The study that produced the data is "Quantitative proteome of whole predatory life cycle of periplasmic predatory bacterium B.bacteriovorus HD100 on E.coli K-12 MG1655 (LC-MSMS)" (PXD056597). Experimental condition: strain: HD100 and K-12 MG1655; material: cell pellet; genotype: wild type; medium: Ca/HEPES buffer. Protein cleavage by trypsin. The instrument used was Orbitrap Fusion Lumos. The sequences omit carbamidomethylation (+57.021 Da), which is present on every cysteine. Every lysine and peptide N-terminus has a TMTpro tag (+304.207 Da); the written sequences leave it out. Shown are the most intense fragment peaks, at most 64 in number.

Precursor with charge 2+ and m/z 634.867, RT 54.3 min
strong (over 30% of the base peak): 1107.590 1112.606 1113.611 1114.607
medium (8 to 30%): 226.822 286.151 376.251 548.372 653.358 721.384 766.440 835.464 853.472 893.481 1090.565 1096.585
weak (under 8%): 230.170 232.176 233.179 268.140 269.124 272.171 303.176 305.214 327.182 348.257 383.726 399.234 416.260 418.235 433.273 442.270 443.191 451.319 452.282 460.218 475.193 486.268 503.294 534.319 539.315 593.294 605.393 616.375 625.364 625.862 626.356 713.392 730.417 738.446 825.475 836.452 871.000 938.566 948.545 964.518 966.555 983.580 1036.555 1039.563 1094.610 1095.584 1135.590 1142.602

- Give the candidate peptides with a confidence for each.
  AYNLSLQR - 99%

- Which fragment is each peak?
  286.151 = y2-NH3 | 303.176 = y2 | 305.214 = tag ion | 348.257 = a1 | 376.251 = b1 | 399.234 = y3-NH3 | 416.260 = y3 | 486.268 = y4-NH3 | 503.294 = y4 | 539.315 = b2 | 616.375 = y5 | 625.364 = a3 | 625.862 = p-H2O 2+ | 626.356 = p-NH3 2+ | 653.358 = b3 | 713.392 = y6-NH3 | 730.417 = y6 | 738.446 = a4 | 766.440 = b4 | 825.475 = a5 | 835.464 = b5-H2O | 836.452 = b5-NH3 | 853.472 = b5 | 893.481 = y7 | 938.566 = a6 | 948.545 = b6-H2O | 966.555 = b6 | 1094.610 = b7

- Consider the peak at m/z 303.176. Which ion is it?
  The ion at m/z 303.176 is y2, corresponding to the last 2 residues (QR), charge 1+.

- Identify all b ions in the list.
  b1, b2, b3, b4, b5, b6 and b7.

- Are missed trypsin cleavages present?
  None present.

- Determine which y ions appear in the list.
  y2, y3, y4, y5, y6 and y7.